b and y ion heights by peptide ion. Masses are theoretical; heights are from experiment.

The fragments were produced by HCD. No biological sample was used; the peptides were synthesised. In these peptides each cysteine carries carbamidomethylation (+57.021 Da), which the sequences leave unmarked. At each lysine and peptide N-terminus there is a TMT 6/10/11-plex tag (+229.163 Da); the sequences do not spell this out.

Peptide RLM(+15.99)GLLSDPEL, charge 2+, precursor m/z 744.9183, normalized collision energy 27
358.197 -- 14.0 (y3)
465.294 -- 1.0 (b6++)
473.224 -- 1.0 (y4)
566.323 -- 100.0 (b8++)
614.850 -- 2.0 (b9++)
679.371 -- 13.0 (b10++)
1131.639 -- 6.0 (b8)

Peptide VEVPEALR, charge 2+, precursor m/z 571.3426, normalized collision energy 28
175.119 -- 78.0 (y1)
329.239 -- 36.0 (b1)
359.240 -- 100.0 (y3)
458.281 -- 71.0 (b2)
557.350 -- 66.0 (b3)
585.336 -- 33.0 (y5)
684.404 -- 39.0 (y6)
783.445 -- 94.0 (b5)
813.446 -- 45.0 (y7)
854.482 -- 59.0 (b6)
967.566 -- 44.0 (b7)

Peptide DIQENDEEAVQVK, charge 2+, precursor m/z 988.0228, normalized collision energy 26
345.197 -- 36.0 (b1)
376.276 -- 100.0 (y1)
458.281 -- 35.0 (b2)
475.344 -- 40.0 (y2)
586.340 -- 25.0 (b3)
603.403 -- 73.0 (y3)
702.471 -- 28.0 (y4)
715.382 -- 38.0 (b4)
773.508 -- 29.0 (y5)
829.425 -- 17.0 (b5)
902.551 -- 32.0 (y6)
944.452 -- 89.0 (b6)
1031.593 -- 74.0 (y7)
1073.495 -- 22.0 (b7)
1146.620 -- 7.0 (y8)
1202.537 -- 34.0 (b8)
1260.663 -- 31.0 (y9)
1273.575 -- 32.0 (b9)
1372.643 -- 59.0 (b10)
1389.706 -- 24.0 (y10)
1500.702 -- 28.0 (b11)
1599.770 -- 47.0 (b12)
1630.849 -- 21.0 (y12)

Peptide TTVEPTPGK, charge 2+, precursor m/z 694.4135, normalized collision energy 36
331.218 -- 24.0 (b1)
376.276 -- 17.0 (y1)
432.266 -- 33.0 (b2)
530.350 -- 96.0 (y3)
531.334 -- 36.0 (b3)
631.398 -- 13.0 (y4)
660.377 -- 78.0 (b4)
728.450 -- 100.0 (y5)
757.429 -- 5.0 (b5)
857.493 -- 26.0 (y6)
858.477 -- 22.0 (b6)
956.561 -- 17.0 (y7)
1057.609 -- 21.0 (y8)

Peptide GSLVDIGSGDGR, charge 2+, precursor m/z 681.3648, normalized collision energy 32
175.119 -- 8.0 (y1)
232.140 -- 100.0 (y2)
287.192 -- 6.0 (b1)
347.167 -- 1.0 (y3)
374.224 -- 9.0 (b2)
404.189 -- 2.0 (y4)
487.308 -- 15.0 (b3)
491.221 -- 2.0 (y5)
548.242 -- 6.0 (y6)
586.376 -- 16.0 (b4)
661.326 -- 78.0 (y7)
701.403 -- 93.0 (b5)
776.353 -- 8.0 (y8)
814.487 -- 12.0 (b6)
871.509 -- 7.0 (b7)
875.422 -- 6.0 (y9)
958.541 -- 4.0 (b8)
988.506 -- 4.0 (y10)
1015.562 -- 2.0 (b9)
1075.538 -- 4.0 (y11)
1130.589 -- 39.0 (b10)
1187.611 -- 5.0 (b11)